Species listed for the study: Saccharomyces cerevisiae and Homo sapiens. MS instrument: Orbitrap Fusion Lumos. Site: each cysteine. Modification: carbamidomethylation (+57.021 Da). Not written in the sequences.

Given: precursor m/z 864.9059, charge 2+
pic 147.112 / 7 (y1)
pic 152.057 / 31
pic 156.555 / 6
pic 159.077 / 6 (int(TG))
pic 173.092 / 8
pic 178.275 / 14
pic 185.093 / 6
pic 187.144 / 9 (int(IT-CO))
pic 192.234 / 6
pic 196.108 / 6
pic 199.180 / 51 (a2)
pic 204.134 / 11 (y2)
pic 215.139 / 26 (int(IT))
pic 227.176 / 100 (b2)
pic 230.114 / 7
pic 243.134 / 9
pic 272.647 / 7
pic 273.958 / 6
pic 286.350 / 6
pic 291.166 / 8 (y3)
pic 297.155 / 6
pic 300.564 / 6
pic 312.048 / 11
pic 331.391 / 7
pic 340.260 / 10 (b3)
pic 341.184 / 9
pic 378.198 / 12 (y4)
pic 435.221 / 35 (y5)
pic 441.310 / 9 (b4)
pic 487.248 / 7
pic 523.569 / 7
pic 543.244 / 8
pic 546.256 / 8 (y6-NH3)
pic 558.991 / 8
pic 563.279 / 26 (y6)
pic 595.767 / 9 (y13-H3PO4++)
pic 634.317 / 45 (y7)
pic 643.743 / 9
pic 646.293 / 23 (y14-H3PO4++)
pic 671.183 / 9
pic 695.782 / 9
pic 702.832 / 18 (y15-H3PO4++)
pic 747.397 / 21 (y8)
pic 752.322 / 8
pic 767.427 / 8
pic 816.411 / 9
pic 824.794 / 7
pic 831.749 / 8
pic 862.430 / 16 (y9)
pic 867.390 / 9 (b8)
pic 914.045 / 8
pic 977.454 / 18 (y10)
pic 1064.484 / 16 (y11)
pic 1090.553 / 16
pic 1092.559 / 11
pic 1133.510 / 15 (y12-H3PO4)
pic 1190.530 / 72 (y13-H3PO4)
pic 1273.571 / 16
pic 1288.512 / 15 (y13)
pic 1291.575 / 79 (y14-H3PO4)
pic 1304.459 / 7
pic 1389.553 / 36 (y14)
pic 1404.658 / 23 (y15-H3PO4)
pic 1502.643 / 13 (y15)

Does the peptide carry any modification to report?
Yes, list phosphorylation on S6.

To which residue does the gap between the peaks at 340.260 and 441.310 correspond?
A gap of 101.050 fits threonine (T), residue mass 101.048.

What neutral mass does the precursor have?
Mass (neutral) 1727.797 Da, computed as (m/z − 1.00728) × 2.

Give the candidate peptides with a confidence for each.
LLITGS[Phospho]SDDLAQGSSGK, confident, 98%

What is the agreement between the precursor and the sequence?
Error -0.4 ppm vs. calculated m/z 864.9062.